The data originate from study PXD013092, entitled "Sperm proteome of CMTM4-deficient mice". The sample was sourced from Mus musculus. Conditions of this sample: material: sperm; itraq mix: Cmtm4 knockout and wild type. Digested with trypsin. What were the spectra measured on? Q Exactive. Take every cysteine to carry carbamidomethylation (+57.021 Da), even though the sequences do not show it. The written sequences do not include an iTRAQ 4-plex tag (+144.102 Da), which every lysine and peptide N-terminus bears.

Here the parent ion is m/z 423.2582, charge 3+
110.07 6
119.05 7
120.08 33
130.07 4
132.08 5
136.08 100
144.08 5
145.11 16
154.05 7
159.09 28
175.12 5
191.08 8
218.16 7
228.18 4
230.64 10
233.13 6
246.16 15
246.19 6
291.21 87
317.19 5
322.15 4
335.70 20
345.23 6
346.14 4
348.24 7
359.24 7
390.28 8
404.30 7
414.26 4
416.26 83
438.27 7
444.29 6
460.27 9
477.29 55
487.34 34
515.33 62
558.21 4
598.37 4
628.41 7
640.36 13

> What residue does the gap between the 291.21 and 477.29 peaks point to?
The peaks are 186.08 apart, matching tryptophan (W) with residue mass 186.08.

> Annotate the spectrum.
y_1 291.21 | y_2 477.29 | y_3 640.36 | b_1 246.16 | b_2 359.24 | b_3 416.26 | b_4 515.33 | b_5 628.41 | y_2-NH3 460.27 | y_2-NH3(2+) 230.64 | a_1 218.16 | a_4 487.34 | Y immonium 136.08 | W immonium 159.09 | intact tag 145.11

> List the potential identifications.
* TLGVLYWK (prob. 0.99)

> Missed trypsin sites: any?
Zero missed sites.

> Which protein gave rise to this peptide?
Acireductone dioxygenase (Adi1, Q99JT9), residues 33 to 40.